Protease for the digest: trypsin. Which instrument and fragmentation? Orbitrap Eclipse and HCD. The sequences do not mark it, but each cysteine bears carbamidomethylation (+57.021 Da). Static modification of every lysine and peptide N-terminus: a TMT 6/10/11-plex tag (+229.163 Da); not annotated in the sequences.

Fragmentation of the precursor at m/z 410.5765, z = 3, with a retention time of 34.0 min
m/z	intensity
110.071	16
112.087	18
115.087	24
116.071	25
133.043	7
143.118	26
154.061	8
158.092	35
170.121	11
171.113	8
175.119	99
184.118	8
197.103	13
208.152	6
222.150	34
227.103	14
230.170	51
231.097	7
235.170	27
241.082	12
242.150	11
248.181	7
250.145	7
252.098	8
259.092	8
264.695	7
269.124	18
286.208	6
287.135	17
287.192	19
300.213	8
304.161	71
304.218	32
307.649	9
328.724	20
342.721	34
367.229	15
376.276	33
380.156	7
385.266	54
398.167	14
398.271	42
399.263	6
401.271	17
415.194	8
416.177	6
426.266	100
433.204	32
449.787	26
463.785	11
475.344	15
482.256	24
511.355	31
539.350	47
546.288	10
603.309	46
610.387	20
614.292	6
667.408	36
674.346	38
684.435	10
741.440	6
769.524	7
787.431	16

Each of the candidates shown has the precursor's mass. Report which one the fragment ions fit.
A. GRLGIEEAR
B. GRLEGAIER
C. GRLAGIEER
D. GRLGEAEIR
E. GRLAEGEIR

C, that is, GRLAGIEER. b and y ions matched in the spectrum: 5 for A, 7 for B, 13 for C, 5 for D and 6 for E.

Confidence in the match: 0.99
Peak identities: immonium R-17 = 112.09 | int. GI-28 = 143.12 | y1-17 = 158.09 | int. GI = 171.11 | y1 = 175.12 | b2(2+) = 222.15 | whole tag = 230.17 | int. EE-28 = 231.10 | int. EE-18 = 241.08 | int. LAG = 242.15 | int. EE = 259.09 | y2-17 = 287.14 | b1 = 287.19 | y2 = 304.16 | b5(2+) = 342.72 | b6(2+) = 399.26 | y3-18 = 415.19 | y3-17 = 416.18 | b2-17 = 426.27 | y3 = 433.20 | b7(2+) = 463.79 | b3-17 = 539.35 | y4 = 546.29 | y5 = 603.31 | b4-17 = 610.39 | b5-17 = 667.41 | y6 = 674.35 | b5 = 684.44 | y7 = 787.43